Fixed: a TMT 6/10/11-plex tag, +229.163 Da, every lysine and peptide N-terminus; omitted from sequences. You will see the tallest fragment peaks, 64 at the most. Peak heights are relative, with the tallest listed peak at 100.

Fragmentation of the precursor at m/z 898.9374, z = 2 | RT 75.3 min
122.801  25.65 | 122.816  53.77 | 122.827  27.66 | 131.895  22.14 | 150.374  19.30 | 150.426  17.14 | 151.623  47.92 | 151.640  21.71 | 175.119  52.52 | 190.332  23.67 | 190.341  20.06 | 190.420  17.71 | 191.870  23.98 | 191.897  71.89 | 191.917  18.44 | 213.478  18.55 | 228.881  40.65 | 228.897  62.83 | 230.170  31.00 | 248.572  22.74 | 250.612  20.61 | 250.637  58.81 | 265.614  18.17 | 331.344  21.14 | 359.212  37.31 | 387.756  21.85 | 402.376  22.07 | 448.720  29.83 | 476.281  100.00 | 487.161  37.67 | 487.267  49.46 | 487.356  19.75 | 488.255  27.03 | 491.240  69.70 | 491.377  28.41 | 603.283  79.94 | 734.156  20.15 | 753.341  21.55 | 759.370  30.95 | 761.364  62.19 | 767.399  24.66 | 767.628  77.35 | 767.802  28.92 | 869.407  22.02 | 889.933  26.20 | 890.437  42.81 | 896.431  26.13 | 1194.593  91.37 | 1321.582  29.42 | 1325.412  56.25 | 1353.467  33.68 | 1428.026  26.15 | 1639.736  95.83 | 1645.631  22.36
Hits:
- EEN(+0.98)GVHYFDTTVR: secure
Modifications: deamidation on N3
Formula: C76[13C]4H118N19[15N]O27
Monoisotopic mass: 1795.8580 Da
Error: +1.3 ppm
Cleavages seen: 7 of 12
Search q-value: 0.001
Neutral mass: 1795.860 Da
What each peak is: 175.119 (y1 +R), 476.281 (y4 +TTV), 1194.593 (y10), 359.212 (b1 +E), 488.255 (b2 +E), 603.283 (b3 +N(+0.98)), 759.370 (b5 +GV), 896.431 (b6 +H), 448.720 (b6^2+), 1321.582 (b9 +YFD), 753.341 (b11-H2O^2+), 889.933 (precursor-H2O^2+), 230.170 (whole tag), 890.437 (precursor-H2O^2+ isotope)

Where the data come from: Source species: Lacticaseibacillus rhamnosus. Sample details: strain: BS-Pro-8 (KCTC 15876BP); material: bacterial vesicles (extracellular vesicles and cell-derived vesicles, pooled); method: TMT 6-plex, nano-LC C18, Orbitrap Exploris 480; tmt channels: extracellular vesicles and cell-derived vesicles. The protease here was trypsin. MS/MS fragmentation: HCD.